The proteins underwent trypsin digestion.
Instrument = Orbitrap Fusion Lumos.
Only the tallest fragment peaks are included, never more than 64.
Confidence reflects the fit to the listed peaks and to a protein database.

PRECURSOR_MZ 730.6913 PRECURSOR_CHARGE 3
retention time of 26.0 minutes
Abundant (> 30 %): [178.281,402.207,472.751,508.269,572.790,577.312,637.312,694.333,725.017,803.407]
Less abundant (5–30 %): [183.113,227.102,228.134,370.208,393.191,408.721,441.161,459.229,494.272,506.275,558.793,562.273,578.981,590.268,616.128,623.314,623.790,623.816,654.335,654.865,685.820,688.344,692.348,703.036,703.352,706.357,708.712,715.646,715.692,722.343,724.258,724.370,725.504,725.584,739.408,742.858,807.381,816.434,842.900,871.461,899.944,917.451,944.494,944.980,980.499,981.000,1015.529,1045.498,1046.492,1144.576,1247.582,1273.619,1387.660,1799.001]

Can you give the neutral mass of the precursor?
The neutral mass is 2189.052 Da, from (m/z − 1.00728) × 3.

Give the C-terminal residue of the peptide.
R, arginine.

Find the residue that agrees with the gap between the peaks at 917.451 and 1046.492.
A difference of 129.041 is observed; it matches glutamate (E), residue mass 129.043.

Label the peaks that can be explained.
393.19 [y3] | 506.28 [y4] | 577.31 [y5] | 706.36 [y6] | 803.41 [y7] | 402.21 [y7^2] | 917.45 [y8] | 459.23 [y8^2] | 1046.49 [y9] | 623.79 [y11^2] | 590.27 [b5] | 703.35 [b6] | 816.43 [b7] | 408.72 [b7^2] | 944.49 [b8] | 472.75 [b8^2] | 1015.53 [b9] | 508.27 [b9^2] | 1144.58 [b10] | 572.79 [b10^2] | 1273.62 [b11] | 637.31 [b11^2] | 1387.66 [b12] | 694.33 [b12^2] | 742.86 [b13^2] | 807.38 [b14^2] | 842.90 [b15^2] | 688.34 [y6-H2O] | 739.41 [y7-CH4SO] | 370.21 [y7-CH4SO^2] | 685.82 [b12-NH3^2] | 562.27 [a5] | 725.02 [precursor-NH3^3] | 227.10 [int(PE)]

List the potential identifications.
IDHSHLLQAEENPEALM(ox)AR
Conf.: firm
Runners-up: n/a

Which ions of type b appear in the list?
b5, b6, b7, b8, b9, b10, b11, b12, b13, b14 and b15.

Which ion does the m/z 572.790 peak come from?
At m/z 572.790: b10^2, corresponding to the first 10 residues (IDHSHLLQAE), charge 2+.